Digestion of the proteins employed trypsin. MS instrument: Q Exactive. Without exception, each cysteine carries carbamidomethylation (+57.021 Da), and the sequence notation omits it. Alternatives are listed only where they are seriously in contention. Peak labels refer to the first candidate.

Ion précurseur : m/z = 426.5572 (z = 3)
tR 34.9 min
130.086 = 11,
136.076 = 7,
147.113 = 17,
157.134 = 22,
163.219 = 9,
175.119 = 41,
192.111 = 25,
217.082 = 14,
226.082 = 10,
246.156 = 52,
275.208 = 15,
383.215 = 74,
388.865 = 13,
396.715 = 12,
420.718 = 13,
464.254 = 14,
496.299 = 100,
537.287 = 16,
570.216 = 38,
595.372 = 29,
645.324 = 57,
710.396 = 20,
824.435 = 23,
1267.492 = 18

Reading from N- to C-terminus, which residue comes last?
R, arginine.

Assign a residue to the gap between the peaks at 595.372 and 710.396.
The separation is 115.024, consistent with aspartate (D) at residue mass 115.027.

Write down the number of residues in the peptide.
Residue count: 11.

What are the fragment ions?
* 496.30 = y4
* 383.22 = y3
* 246.16 = y2
* 175.12 = y1
* 570.22 = internal PDQND
* 595.37 = y5
* 192.11 = y3^2
* 824.44 = y7
* 710.40 = y6
* 388.87 = y10^3

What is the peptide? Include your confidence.
LPDQNDVIHAR (0.99)